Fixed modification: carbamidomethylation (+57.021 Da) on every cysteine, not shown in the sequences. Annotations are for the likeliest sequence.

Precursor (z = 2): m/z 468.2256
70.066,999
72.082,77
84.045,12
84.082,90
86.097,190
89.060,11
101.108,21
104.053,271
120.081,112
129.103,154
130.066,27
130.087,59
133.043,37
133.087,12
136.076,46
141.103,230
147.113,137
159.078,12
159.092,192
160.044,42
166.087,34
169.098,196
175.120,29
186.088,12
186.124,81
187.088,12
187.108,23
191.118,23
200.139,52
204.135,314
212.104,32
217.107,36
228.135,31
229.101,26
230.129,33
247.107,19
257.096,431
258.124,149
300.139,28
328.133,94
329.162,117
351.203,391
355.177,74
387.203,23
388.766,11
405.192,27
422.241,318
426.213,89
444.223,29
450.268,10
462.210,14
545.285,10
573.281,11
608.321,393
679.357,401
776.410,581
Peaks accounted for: y(1) +K at 147.11, y(2) +G at 204.14, y(3) +F at 351.20, y(4) +A at 422.24, y(5) +W at 608.32, y(6) +A at 679.36, y(7) +P at 776.41, b(1) +[Formyl]-M at 160.04, b(2) +P at 257.10, b(3) +A at 328.13, y(1)-H2O at 129.10, y(1)-NH3 at 130.09, y(2)-H2O at 186.12, y(2)-NH3 at 187.11, a(2) at 229.10, a(3) at 300.14, int PA-CO at 141.10, int PA at 169.10, int AW-CO at 230.13, int AW at 258.12, int AWA at 329.16, int PAW at 355.18, int WAF at 405.19, int PAWA at 426.21, int PAWAF at 573.28, imm(P) at 70.07, imm(K-NH3) at 84.08, imm(K) at 101.11, imm(M) at 104.05, imm(F) at 120.08, imm(W) at 159.09
Candidate sequences:
* [Formyl]-MPAWAFGK, probable, 85%
Calculated monoisotopic mass: 934.4371 Da
Error: -0.5 ppm
Explained intensity: 88%
From protein: Uncharacterized protein (SMACR_06411, A0A8S8ZEP7)
Species: Sordaria macrospora
Neutral mass: 934.437 Da

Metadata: Sample: Sordaria macrospora. Experimental condition: material: mycelium; medium: Sordaria Westergaard's medium with 50 nM biotin and 40 mg/L arginine; time: 4 days growth; treatment: biotin boost 10 µM, 30 min; extract: biotin affinity purification (Strep-Tactin). Protein cleavage by trypsin. Acquisition instrument: Q Exactive HF. Fragment peaks have been charge-reduced to 1+ wherever their charge could be determined.